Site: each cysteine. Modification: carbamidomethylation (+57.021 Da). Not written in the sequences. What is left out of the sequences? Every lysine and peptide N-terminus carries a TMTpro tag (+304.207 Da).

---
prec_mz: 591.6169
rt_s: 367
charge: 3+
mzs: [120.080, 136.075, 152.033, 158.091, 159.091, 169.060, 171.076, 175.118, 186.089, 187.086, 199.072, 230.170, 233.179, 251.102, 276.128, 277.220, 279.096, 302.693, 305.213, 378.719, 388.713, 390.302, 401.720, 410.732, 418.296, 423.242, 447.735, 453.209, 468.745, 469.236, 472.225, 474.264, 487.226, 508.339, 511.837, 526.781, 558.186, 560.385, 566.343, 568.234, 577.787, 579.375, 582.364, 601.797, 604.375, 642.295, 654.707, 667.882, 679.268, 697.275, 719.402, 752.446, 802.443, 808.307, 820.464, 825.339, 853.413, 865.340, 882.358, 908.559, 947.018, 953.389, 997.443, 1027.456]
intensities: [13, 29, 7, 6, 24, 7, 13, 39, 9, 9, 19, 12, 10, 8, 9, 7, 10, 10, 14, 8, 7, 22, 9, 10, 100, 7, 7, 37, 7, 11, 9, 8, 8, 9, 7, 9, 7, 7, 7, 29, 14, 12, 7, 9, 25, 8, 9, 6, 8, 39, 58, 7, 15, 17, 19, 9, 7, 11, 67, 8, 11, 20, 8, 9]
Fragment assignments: 136.075 imm(Y), 158.091 y1-NH3, 159.091 imm(W), 175.118 y1, 251.102 int. DY-CO, 279.096 int. DY, 305.213 whole tag, 390.302 a1, 418.296 b1, 453.209 y3, 568.234 y4, 604.375 b2, 679.268 y5-H2O, 697.275 y5, 719.402 b3, 802.443 b4-H2O, 808.307 y6-NH3, 825.339 y6, 882.358 y7, 953.389 y8
Sequence: LWDTAGQEDYDR (confidence 99%)
Molecular formula: C71[13C]7H114N18[15N]2O27
Calculated mass: 1771.8338 Da
Precursor error: -2.8 ppm
Share of listed intensity explained: 59%
Bonds covered: 10 of 11
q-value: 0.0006
Cleavage: one end was not made by the enzyme

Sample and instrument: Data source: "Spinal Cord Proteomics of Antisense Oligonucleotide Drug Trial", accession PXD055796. The sample analysed here came from Homo sapiens. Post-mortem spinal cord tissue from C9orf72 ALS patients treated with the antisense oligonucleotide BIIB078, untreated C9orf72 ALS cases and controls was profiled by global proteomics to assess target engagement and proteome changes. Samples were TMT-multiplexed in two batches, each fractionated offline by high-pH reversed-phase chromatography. Sample conditions: run type: fraction series; material: spinal cord tissue; extract: high-pH reversed-phase peptide fraction; fraction: 55. Digestion enzyme: trypsin. Recorded with HCD fragmentation (instrument: Orbitrap Astral).